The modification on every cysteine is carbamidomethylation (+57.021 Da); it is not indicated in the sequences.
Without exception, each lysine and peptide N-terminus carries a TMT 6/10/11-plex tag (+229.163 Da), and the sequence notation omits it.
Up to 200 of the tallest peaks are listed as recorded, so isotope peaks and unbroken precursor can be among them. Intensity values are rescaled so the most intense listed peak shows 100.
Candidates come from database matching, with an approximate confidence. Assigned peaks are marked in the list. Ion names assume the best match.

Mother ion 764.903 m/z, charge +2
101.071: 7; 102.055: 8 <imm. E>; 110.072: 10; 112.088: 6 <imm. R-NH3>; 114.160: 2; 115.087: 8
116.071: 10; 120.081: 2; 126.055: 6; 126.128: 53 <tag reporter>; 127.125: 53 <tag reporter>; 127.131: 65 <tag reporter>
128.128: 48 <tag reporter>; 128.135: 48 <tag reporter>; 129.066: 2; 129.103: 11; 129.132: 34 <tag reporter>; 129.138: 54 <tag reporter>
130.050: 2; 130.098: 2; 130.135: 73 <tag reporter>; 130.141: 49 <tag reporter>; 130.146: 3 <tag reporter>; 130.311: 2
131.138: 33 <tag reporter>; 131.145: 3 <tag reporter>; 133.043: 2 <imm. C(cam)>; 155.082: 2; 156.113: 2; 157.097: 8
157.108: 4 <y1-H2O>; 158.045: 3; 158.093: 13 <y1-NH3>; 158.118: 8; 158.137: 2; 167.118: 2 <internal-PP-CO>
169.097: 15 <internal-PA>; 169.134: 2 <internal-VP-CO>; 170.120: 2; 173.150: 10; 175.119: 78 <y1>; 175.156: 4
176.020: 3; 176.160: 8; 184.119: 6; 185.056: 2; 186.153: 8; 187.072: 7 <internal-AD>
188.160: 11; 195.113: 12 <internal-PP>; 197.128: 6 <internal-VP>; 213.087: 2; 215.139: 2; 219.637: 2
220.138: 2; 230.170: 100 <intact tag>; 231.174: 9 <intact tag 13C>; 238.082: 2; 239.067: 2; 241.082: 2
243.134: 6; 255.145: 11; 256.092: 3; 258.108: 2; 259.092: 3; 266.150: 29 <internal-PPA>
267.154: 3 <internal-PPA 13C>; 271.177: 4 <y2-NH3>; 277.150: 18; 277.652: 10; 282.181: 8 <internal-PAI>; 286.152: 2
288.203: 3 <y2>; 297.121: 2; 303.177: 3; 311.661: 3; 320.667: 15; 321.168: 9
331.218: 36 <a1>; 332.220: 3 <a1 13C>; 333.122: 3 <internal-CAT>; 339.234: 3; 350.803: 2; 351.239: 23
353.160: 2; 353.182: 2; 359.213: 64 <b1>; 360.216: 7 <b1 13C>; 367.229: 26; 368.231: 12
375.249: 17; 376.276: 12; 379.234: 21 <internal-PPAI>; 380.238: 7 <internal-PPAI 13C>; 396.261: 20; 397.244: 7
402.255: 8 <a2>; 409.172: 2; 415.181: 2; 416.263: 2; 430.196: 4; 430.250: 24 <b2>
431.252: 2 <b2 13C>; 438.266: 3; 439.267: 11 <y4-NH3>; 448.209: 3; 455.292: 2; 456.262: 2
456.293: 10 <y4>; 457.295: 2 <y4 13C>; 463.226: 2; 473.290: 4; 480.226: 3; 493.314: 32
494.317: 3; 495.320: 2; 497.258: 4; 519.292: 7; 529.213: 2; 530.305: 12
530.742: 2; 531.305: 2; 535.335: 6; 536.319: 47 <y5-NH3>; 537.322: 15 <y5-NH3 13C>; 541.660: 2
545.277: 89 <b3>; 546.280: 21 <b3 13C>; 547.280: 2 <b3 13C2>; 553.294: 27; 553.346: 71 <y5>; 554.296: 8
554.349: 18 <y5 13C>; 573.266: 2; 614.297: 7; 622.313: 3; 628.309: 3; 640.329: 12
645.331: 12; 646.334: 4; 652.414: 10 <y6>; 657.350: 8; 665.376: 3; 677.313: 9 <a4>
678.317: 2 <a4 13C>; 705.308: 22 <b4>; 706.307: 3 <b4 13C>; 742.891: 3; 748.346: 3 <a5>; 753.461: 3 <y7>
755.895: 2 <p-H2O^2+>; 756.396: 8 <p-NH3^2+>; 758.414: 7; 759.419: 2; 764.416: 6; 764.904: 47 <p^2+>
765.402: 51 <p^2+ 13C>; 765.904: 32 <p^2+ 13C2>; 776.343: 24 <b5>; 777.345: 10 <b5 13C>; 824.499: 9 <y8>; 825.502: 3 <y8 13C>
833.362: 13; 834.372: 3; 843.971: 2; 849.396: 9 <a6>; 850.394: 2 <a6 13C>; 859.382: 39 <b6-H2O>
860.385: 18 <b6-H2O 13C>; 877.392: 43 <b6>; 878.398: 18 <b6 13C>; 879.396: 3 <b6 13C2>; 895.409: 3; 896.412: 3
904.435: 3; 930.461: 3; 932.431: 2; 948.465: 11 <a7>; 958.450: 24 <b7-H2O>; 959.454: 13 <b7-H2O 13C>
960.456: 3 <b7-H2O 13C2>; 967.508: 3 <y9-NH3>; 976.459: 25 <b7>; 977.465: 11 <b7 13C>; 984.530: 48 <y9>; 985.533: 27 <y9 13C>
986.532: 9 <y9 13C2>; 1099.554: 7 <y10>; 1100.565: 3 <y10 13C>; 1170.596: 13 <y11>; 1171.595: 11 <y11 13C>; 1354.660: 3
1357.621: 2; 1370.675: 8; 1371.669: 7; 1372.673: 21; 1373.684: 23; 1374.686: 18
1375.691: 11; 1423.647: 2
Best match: EADCATVPPAIR
Estimated confidence: 99%
Could also be: none in contention
Mods: only the fixed ones
Elemental formula: C62[13C]4H110N17[15N]O21S
Monoisotopic mass: 1527.7918 Da
Intensity explained: 73%
Protein: Succinate dehydrogenase [ubiquinone] flavoprotein subunit, mitochondrial (Sdha, Q8K2B3)
Species: Mus musculus
Neutral mass: 1527.791 Da
Peptide ends: one end was not made by the enzyme
Order taken from the database: P9-A10

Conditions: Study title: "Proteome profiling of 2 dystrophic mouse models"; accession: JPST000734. The sample analysed here came from Mus musculus. Experimental condition: strain: C57BL/6 background; material: tibialis anterior muscle; health: mixed: healthy and Duchenne muscular dystrophy models; time: 80 weeks of age; multiplexed genotypes: wild type, mdx, mdx52 (3 mice each); fraction: IEF fraction 33. The protein sample was treated with trypsin for digestion. Acquisition details: instrument Q Exactive, fragmentation HCD.